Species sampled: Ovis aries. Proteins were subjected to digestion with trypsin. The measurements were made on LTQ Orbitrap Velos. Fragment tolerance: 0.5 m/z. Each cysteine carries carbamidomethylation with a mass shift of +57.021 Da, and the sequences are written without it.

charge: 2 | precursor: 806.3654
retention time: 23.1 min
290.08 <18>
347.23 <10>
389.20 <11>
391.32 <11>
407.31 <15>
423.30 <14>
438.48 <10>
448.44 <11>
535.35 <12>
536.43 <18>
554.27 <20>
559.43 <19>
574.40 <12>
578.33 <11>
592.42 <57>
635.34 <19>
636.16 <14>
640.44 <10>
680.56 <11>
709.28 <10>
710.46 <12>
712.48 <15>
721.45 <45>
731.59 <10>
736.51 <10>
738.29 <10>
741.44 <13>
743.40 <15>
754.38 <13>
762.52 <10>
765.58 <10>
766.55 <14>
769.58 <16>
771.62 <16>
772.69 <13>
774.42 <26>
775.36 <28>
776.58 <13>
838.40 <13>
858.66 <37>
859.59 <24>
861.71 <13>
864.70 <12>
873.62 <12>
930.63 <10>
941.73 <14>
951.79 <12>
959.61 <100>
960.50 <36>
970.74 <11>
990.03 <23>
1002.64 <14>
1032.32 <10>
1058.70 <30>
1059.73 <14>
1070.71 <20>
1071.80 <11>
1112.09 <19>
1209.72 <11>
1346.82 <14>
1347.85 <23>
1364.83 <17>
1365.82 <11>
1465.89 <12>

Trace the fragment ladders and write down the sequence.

Given a precursor m/z of 806.3654 and a charge of 2+, the neutral mass equals 1610.716 Da.

Start at 19.018 (water plus a proton) and follow the y series from the C-terminus:
y(n) 347.23: +328.21 = residues not identified by this step
y(n) 448.44: +101.21 = T
y(n) 535.35: +86.91 = S
y(n) 592.42: +57.07 = G
y(n) 721.45: +129.03 = E
y(n) 858.66: +137.21 = H
y(n) 959.61: +100.95 = T
y(n) 1058.70: +99.09 = V
y(n) 1347.85: +289.15 = tentatively C(+57.02) + E, order unknown
From the final y ion to the whole peptide (MH+): 263.87 = tentatively T + Y, order unknown

b series, read from the N-terminus, beginning at a proton (1.007):
b(n) 554.27: +553.26 = residues not identified by this step
b(n) 754.38: +200.11 = tentatively A + E, or L/I + S, or T + V, order unknown
b(n) 1364.83: +610.45 = residues not identified by this step
b(n) 1465.89: +101.06 = T
From the last b ion to the whole peptide (MH+ - H2O): 127.82 = K/Q

From b 1364.83, y 347.23 and the neutral mass: 99.33 = V

These singly charged ions give only part of the sequence: (263.87 Da)(289.15 Da)VTHEGSTVT(K/Q).

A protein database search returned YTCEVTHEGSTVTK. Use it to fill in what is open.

263.87: YT, 264.111 by calculation
289.15: C[Carbamidomethyl]E, 289.073 by calculation
Its calculated mass is 1610.725 Da, and the precursor gives 1610.716.

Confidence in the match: almost certain, 99%
Identified fragments: y3 = 347.23 | y4 = 448.44 | y5 = 535.35 | y6 = 592.42 | y7 = 721.45 | y8 = 858.66 | y9 = 959.61 | y10 = 1058.70 | y12 = 1347.85 | b4 = 554.27 | b6 = 754.38 | b12 = 1364.83 | b13 = 1465.89 | y6-H2O = 574.40 | b3-H2O = 407.31 | b5-H2O = 635.34 | b6-H2O = 736.51 | y8 13C = 859.59 | y9 13C = 960.50 | y10 13C = 1059.73 | b12 13C = 1365.82